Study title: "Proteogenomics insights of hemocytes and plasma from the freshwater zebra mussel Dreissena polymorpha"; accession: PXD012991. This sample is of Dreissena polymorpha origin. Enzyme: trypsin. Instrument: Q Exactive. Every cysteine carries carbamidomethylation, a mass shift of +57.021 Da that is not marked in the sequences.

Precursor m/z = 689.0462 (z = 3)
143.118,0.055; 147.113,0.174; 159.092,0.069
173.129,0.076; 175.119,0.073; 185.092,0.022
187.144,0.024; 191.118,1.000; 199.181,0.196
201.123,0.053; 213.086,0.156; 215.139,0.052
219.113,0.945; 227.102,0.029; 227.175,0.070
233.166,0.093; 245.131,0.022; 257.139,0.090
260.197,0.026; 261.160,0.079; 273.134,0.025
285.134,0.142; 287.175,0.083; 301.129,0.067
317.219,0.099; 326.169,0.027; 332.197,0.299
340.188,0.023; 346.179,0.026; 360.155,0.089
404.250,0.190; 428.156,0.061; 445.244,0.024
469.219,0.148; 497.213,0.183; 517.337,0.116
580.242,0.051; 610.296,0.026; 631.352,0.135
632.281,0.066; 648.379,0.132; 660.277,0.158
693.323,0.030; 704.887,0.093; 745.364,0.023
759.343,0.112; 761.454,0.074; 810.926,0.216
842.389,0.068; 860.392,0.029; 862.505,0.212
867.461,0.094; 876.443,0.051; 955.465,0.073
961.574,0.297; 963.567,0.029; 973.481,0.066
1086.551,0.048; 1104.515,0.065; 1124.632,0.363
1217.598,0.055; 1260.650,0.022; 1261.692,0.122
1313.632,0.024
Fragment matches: 191.118 (a2+), 219.113 (b2+), 1124.632 (y10+), 332.197 (b3+), 961.574 (y9+), 810.926 (y14++), 862.505 (y8+), 199.181 (internal-LL-CO), 404.250 (y4+), 497.213 (internal-PDFH), 147.113 (y1+), 660.277 (internal-PDFHY), 213.086 (internal-PD), 285.134 (internal-FH), 631.352 (y11++), 648.379 (y6+), 1261.692 (y11+), 517.337 (y5+), 759.343 (internal-PDFHYV), 317.219 (y3+), 867.461 (y15++), 704.887 (y12++), 233.166 (internal-FL-CO), 257.139 (internal-FH-CO), 360.155 (internal-PDF), 261.160 (internal-FL), 173.129 (internal-VT-CO), 761.454 (y7+), 227.175 (internal-LL), 301.129 (internal-HY), 201.123 (internal-VT), 215.139 (internal-TI), 1086.551 (b9-H2O+), 326.169 (internal-LPD), 260.197 (y2+), 346.179 (internal-TIM), 273.134 (internal-HY-CO), 187.144 (internal-TI-CO), 445.244 (internal-VTIM), 185.092 (internal-PD-CO), 245.131 (internal-IM)
Peptide call: AFLLPDFHYVTIMLSGIK, 0.99
Mods: none | Chemical formula: C100H153N21O24S | Theoretical neutral mass: 2064.1118 Da | Matched intensity: 84% | From protein: Staphylococcal nuclease domain-containing protein 1 (DPMN_051193, A0A9D4CJC2) | Protein positions: 206-223 | Species: Dreissena polymorpha | Residues whose order the peaks leave open: A1-F2, P5-D6